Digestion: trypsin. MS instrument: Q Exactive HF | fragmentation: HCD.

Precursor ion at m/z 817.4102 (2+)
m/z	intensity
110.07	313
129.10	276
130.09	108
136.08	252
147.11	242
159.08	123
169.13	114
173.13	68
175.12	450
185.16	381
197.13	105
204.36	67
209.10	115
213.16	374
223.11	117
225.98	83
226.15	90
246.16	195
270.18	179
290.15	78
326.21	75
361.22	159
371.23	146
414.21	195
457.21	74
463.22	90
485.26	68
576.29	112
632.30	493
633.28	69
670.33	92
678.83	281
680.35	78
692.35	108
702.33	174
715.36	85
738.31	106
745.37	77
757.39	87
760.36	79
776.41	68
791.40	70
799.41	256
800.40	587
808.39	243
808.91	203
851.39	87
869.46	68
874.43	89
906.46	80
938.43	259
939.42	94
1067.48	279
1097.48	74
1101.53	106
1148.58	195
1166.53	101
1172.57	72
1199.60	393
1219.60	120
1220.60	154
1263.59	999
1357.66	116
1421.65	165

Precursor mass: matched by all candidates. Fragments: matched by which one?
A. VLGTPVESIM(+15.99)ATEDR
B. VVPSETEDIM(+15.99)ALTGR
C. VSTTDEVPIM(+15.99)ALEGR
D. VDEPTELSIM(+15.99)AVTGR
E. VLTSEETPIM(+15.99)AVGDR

Candidate A. Matched b and y ion counts: 13 for A, 1 for B, 3 for C, 1 for D and 6 for E.

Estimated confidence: confident, 99%
Assigned peaks: 159.08 internal GT, 169.13 internal PV-CO, 175.12 y1, 185.16 a2, 197.13 internal PV, 213.16 b2, 270.18 b3, 290.15 y2, 371.23 b4, 632.30 y11++, 702.33 y13-H2O++, 738.31 y6, 808.39 prec-H2O++, 808.91 prec-NH3++, 851.39 y7, 874.43 y8-CH4SO, 938.43 y8, 1067.48 y9, 1166.53 y10, 1199.60 y11-CH4SO, 1263.59 y11, 1357.66 y13-CH4SO, 1421.65 y13